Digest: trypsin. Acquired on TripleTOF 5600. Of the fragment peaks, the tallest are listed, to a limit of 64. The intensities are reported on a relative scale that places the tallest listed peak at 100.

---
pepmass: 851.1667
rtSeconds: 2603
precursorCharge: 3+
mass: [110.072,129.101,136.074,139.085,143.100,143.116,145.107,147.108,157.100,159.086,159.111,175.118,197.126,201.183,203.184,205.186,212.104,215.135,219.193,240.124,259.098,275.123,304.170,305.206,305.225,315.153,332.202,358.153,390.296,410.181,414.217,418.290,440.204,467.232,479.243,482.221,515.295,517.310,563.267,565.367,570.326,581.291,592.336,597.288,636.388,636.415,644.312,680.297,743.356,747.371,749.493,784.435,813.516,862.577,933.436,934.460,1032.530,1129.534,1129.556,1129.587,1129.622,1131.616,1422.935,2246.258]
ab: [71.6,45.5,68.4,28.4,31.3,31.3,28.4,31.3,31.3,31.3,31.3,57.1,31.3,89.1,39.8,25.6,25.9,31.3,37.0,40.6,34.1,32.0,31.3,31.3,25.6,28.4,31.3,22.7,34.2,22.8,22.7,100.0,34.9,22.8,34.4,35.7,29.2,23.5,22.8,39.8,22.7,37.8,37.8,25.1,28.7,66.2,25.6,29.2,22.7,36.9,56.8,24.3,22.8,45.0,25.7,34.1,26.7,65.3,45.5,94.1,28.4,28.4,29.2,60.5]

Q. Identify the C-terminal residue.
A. Arginine (R)

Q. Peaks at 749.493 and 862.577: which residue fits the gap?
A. Gap of 113.084 observed, consistent with residue mass 113.084 for leucine or isoleucine (L/I).

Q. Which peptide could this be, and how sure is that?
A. (itraq8)-IFALLAGK(itraq8)PVWQVSEER - 99%

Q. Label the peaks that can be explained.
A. {"418.290": "b1", "175.118": "y1", "749.493": "b4", "1129.556": "y9", "862.577": "b5", "565.367": "b2", "747.371": "y6", "390.296": "a1", "1422.935": "b8", "1032.530": "y8", "933.436": "y7", "467.232": "y7++", "414.217": "int. VWQ"}

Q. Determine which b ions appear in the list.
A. b1, b2, b4, b5 and b8.